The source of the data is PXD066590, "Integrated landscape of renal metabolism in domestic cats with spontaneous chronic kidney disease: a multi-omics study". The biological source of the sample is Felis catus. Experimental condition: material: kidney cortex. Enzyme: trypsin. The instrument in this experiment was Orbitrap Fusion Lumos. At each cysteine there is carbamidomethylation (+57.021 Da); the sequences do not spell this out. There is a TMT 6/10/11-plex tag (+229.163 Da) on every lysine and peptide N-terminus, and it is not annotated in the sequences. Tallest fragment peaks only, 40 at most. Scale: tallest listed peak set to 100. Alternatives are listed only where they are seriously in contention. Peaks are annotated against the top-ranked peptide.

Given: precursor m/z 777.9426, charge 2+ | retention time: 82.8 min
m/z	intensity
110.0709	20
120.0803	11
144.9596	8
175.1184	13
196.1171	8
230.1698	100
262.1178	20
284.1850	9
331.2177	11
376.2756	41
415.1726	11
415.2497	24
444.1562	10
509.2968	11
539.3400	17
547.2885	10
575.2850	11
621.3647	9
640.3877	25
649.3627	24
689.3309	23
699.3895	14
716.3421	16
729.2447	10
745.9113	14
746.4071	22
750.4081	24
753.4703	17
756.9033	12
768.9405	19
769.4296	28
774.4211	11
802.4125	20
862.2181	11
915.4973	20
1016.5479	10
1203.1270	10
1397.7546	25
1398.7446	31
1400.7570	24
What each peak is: y1+ +K (376.2756), y2+ +Y (539.3400), y3+ +T (640.3877), y4+ +L (753.4703), b3+ +ESE (575.2850), b4+ +N (689.3309), b5+ +L (802.4125), b6+ +L (915.4973), b7+ +T (1016.5479), a1+ (331.2177), a3+ (547.2885), a5+ (774.4211), precursor-H2O++ (768.9405), precursor-NH3++ (769.4296), tag ion (230.1698)
Peptide call: ESENLLTYK
Probability correct: 0.99
Modified residues: only the fixed ones
Molecular formula: C64[13C]8H117N13[15N]2O22
Calculated mass: 1553.8707 Da
Error: -0.0 ppm
Explained intensity: 48%
Bonds covered: 6 of 8
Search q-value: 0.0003
Protein match: AB hydrolase-1 domain-containing protein (SERHL2, A0ABI7YL03)
Position in protein: 136-144
Order not shown by the fragments: E1-E3